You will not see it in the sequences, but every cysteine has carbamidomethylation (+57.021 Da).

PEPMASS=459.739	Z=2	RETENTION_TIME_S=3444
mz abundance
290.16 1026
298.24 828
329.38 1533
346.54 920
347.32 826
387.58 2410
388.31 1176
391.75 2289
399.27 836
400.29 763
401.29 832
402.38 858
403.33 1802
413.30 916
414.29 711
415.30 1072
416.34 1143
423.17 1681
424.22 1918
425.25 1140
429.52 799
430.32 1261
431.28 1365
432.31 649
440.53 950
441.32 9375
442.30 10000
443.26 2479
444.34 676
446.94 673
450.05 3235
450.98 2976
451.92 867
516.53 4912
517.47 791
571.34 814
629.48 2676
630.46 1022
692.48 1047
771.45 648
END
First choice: not identified
Neutral mass: 917.463 Da

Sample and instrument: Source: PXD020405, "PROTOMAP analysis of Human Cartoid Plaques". The sample derives from Homo sapiens. The digesting enzyme was trypsin. Fragmentation = CID. Fragments were measured at unit resolution, so match them within 0.5 m/z.